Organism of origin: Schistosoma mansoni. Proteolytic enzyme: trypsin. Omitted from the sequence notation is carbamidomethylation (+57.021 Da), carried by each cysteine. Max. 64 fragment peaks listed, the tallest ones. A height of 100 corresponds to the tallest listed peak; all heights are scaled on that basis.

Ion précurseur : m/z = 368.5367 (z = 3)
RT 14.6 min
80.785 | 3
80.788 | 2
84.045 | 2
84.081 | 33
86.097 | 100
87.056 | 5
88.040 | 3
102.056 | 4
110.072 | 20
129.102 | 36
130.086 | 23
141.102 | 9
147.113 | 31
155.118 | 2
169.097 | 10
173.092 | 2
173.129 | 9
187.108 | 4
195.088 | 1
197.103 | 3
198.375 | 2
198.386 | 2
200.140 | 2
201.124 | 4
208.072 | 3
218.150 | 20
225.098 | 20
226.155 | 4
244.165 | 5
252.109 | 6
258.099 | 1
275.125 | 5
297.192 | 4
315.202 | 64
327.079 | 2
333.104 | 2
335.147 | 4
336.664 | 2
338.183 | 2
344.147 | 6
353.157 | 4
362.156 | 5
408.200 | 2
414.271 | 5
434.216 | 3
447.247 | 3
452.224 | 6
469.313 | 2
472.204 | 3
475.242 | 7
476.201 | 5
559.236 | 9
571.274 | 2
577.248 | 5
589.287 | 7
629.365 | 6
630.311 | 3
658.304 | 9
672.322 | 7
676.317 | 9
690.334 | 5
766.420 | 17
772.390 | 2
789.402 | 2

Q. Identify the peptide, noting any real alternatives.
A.
1) LSHHNTVPAK, 0.99

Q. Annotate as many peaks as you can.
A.
147.11,y1
218.15,y2
315.20,y3
414.27,y4
629.37,y6
766.42,y7
201.12,b2
338.18,b3
475.24,b4
589.29,b5
690.33,b6
789.40,b7
129.10,y1-H2O
130.09,y1-NH3
200.14,y2-H2O
297.19,y3-H2O
571.27,b5-H2O
672.32,b6-H2O
336.66,b6-H2O++
173.13,a2
447.25,a4
141.10,internal PA-CO
169.10,internal PA
197.10,internal SH-CO
225.10,internal SH
252.11,internal HN
275.13,internal HH
335.15,internal HNT-H2O
344.15,internal SHH-H2O
353.16,internal HNT
362.16,internal SHH
452.22,internal HNTV
476.20,internal SHHN
84.08,imm(K-NH3)
86.10,imm(L/I)
87.06,imm(N)
110.07,imm(H)

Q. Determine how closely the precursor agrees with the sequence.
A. From the calculated m/z, 368.5367, an error of -0.1 ppm follows.

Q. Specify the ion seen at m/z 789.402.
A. That's b7 at m/z 789.402, in other words the first 7 residues (LSHHNTV), charge 1+.

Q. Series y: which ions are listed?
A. y1, y2, y3, y4, y6 and y7.

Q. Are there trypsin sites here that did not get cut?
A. Missed sites: 0.